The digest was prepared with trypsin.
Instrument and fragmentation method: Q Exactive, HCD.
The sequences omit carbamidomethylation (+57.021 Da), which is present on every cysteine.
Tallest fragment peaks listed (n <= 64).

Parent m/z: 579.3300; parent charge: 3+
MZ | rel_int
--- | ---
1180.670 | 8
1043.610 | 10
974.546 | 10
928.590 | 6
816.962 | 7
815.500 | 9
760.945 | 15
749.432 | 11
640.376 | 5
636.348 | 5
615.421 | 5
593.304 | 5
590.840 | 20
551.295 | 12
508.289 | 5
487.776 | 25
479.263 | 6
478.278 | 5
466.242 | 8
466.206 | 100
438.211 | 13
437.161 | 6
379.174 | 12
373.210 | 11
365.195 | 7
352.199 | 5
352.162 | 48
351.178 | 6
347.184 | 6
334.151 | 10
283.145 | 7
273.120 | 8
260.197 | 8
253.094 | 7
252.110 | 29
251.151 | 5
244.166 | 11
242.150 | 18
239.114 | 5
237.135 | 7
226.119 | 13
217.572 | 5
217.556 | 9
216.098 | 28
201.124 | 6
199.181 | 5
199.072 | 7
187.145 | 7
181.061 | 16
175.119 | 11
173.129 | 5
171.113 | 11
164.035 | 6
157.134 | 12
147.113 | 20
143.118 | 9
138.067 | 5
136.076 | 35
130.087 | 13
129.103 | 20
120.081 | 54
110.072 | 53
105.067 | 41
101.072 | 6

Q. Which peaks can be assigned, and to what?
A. 147.113 -> y1, 260.197 -> y2, 187.145 -> y3++, 615.421 -> y4, 815.500 -> y6, 928.590 -> y7, 1043.610 -> y8, 1180.670 -> y9, 590.840 -> y9++, 640.376 -> y10++, 760.945 -> y13++, 216.098 -> b2, 273.120 -> b3, 129.103 -> y1-H2O, 130.087 -> y1-NH3, 199.072 -> b2-NH3, 242.150 -> int(GLA), 352.162 -> int(VHD), 101.072 -> Imm-Q, 110.072 -> Imm-H

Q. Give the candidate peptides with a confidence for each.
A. SQGLAVHDIAEK[GG]LIK
Confidence: high, 99%
Lower-ranked matches: none found
Likely co-fragmented peptide: AIPQLQGYLR, 2+, precursor 579.84. Ions: 175.119 -> y1, 508.289 -> y4, 636.348 -> y5, 749.432 -> y6, 974.546 -> y8